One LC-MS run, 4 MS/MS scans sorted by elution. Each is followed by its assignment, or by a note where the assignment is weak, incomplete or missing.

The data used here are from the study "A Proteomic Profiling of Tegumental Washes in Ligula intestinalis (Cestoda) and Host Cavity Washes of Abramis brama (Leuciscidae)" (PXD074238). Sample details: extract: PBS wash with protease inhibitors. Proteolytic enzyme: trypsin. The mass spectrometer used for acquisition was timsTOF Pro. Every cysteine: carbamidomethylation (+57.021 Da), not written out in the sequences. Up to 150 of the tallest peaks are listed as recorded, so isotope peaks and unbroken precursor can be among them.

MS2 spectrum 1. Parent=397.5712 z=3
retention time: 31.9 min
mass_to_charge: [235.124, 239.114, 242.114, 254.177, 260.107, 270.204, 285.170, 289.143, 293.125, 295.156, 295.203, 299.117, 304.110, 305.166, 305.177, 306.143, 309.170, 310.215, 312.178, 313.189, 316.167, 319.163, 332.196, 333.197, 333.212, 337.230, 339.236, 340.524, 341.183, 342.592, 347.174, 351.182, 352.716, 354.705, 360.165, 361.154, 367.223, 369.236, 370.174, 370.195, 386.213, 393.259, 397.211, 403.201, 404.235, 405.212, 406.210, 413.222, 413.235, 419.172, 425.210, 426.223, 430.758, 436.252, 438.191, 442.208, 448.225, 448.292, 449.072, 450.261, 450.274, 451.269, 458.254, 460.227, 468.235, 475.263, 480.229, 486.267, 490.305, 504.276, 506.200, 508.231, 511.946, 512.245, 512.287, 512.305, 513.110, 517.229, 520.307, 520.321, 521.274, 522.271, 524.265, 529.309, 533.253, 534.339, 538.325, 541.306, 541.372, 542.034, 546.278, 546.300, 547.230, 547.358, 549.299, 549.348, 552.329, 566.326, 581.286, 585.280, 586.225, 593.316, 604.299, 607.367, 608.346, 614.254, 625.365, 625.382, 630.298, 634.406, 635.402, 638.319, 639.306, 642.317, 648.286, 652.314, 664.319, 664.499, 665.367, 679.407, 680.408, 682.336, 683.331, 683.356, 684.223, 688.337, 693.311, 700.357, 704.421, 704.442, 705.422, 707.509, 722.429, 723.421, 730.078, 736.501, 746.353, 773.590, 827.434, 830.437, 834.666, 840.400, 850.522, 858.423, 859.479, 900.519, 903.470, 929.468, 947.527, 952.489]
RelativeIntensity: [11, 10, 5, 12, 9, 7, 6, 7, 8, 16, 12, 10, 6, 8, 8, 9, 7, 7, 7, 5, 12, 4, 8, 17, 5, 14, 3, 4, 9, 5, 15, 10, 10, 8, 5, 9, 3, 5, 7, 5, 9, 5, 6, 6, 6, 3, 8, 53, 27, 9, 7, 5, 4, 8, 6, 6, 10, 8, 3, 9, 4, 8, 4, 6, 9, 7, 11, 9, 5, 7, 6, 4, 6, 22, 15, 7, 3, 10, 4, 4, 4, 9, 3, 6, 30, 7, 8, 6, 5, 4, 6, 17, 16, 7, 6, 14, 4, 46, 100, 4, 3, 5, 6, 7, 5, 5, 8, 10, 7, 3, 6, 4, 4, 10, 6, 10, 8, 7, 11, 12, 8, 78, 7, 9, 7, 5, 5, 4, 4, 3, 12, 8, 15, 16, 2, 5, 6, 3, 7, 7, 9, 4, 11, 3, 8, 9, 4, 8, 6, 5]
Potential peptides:
  (fo)-VNVKPLVTHR | fairly confident, 85%
Mods: formylation on the N-terminus
Observed mass: 1189.692 Da
Order not fixed by the main ion series: V1-N2, H9-R10
Fragment matches:
ion	m/z
y2	312.178
y3	413.222
y4	512.287
y5	625.382
y5^2	313.189
y6	722.429
y7	850.522
b2	242.114
b3	341.183
b5	566.326
b6	679.407
y2-17	295.156
y5-18	607.367
y5-17	608.346
y6-18	704.421
y6-18^2	352.716
b5-17	549.299
b6 iso1	680.408

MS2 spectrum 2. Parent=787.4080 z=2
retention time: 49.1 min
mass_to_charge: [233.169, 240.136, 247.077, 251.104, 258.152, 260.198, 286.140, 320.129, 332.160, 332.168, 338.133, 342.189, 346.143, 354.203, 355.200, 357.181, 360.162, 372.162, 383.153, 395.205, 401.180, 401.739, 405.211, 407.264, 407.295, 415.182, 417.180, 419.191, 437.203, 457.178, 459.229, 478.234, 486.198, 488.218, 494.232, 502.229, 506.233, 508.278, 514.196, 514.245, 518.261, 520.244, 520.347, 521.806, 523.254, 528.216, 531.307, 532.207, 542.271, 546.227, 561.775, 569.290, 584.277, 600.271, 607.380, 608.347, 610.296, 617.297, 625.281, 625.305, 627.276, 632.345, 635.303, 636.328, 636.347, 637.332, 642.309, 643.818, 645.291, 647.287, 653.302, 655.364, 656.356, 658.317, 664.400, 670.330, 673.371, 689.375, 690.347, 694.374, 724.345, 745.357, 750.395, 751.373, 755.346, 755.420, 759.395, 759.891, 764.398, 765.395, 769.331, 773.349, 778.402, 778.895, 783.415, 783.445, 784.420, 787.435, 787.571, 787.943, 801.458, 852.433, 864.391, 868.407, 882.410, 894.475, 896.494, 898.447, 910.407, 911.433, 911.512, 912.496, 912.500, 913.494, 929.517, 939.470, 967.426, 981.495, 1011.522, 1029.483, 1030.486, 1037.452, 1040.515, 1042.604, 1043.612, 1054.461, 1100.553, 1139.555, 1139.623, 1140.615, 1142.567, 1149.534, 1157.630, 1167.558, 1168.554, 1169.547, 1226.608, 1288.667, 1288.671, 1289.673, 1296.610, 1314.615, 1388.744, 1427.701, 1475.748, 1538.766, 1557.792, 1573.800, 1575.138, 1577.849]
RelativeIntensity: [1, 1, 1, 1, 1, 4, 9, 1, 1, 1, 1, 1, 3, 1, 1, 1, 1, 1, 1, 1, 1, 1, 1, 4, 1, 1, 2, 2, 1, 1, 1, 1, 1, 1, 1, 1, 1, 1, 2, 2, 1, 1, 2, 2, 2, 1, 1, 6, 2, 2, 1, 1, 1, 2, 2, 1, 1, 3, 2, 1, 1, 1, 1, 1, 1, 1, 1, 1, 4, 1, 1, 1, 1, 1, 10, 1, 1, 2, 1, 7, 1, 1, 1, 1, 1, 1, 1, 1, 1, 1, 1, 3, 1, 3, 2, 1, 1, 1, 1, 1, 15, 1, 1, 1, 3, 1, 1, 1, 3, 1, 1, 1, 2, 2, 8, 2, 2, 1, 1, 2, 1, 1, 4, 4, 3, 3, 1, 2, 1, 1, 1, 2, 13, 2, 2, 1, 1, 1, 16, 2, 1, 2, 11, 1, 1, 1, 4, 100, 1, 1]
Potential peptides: unknown
Observed mass: 1572.801 Da

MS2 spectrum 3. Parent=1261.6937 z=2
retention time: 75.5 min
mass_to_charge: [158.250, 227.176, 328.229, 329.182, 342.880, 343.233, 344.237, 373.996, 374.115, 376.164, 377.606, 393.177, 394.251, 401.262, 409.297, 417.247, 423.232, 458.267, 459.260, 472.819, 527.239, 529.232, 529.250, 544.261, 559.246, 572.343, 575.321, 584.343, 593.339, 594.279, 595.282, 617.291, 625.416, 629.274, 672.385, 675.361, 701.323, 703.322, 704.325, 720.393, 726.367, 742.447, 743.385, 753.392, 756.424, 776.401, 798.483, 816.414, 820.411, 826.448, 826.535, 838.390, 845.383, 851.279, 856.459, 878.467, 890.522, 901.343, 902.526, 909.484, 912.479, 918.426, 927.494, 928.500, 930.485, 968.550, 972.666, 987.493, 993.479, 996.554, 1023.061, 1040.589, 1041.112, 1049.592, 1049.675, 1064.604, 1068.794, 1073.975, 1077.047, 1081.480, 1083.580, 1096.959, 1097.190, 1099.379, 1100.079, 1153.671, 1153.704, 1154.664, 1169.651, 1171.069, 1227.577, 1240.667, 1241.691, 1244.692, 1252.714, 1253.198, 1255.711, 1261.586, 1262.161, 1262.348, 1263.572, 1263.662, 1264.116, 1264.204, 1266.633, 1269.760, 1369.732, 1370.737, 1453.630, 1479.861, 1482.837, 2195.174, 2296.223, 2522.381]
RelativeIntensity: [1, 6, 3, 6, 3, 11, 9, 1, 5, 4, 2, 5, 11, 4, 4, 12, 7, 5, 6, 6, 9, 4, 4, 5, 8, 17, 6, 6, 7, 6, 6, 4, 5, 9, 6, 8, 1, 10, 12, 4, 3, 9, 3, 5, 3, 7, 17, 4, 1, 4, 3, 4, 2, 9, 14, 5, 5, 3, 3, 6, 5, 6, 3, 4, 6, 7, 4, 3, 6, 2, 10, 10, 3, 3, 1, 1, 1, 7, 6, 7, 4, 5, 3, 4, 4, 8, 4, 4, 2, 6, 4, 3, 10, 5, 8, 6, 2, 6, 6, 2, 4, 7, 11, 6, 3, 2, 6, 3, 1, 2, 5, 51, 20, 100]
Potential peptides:
  LLNPGSCLALLEAQAATGGIIDPVK isolated at M+1 | tentative, 50%
  LLN(deam)PGSCLALLEAQAATGGIIDPVK | doubtful, 10%
Observed mass: 2521.373 Da (M+1 peak)
Fragment matches, assuming the first:
ion	m/z
y3	343.233
y4	458.267
y8	798.483
y12	1169.651
y13	1240.667
y14	1369.732
y15	1482.837
y18^2	890.522
b2	227.176
b12-18	1263.662
y14 iso1	1370.737

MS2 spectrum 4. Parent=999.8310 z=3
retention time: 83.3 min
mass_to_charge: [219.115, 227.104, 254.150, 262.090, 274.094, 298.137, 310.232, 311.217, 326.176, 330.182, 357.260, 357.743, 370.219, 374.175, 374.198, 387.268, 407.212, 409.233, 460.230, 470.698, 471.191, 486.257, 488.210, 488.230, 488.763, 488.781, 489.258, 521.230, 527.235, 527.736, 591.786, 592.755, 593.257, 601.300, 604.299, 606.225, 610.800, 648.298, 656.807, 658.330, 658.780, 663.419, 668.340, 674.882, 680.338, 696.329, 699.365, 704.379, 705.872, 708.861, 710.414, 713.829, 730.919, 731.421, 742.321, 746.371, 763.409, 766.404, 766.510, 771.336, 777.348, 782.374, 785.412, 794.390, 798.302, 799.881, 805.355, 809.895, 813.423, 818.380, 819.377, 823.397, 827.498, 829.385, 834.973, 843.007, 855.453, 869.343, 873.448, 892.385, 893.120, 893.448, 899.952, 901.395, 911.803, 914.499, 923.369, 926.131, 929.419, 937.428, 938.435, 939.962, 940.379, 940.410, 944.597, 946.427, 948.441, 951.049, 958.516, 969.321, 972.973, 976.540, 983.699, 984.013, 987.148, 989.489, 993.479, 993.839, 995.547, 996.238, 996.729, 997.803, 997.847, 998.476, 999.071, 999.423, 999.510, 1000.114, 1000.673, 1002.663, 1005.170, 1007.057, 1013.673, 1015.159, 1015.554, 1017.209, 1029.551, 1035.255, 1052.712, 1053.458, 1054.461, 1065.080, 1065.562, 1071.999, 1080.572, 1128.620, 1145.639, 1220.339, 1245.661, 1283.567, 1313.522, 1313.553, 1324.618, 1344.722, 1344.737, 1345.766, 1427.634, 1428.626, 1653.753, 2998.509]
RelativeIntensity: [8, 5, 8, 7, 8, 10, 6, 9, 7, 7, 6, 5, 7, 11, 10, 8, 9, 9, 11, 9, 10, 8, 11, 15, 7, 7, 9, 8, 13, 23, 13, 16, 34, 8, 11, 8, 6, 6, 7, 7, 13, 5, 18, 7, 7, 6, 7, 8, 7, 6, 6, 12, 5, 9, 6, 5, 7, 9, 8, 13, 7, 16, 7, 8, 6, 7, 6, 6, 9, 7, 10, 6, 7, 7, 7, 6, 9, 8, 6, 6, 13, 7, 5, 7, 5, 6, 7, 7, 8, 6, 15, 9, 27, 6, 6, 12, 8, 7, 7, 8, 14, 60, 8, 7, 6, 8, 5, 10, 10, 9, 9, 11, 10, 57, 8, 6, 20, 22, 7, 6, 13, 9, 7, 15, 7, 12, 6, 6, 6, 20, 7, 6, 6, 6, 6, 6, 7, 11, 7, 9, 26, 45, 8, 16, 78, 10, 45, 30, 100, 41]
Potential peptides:
  HLESM(ox)SD(-h2o)AAIMELNLPTGIPIVYELDK | doubtful, 15%
  HLESM(ox)S(-h2o)DAAIMELNLPTGIPIVYELDK | doubtful, 10%
  HLES(-h2o)M(ox)SDAAIMELNLPTGIPIVYELDK | doubtful, 5%
  HLE(-h2o)SM(ox)SDAAIMELNLPTGIPIVYELDK | doubtful, 5%
Observed mass: 2996.471 Da
Fragment matches, assuming the first:
ion	m/z
y6	766.404
y8	976.540
y8^2	488.763
y12	1344.737
y18^2	1029.551
y19^2	1065.080
b7	798.302
b8	869.343
b9	940.379
b9^2	470.698
b10	1053.458
b10^2	527.235
b11^2	592.755
b12	1313.553
b13^2	713.829
b15	1653.753
y4-18	486.257
y8-18	958.516
y10-18	1128.620
b15-18^2	818.380
b18-17^2	946.427
parent-18^3	993.839
int(IME)	374.175
b10 iso1	1054.461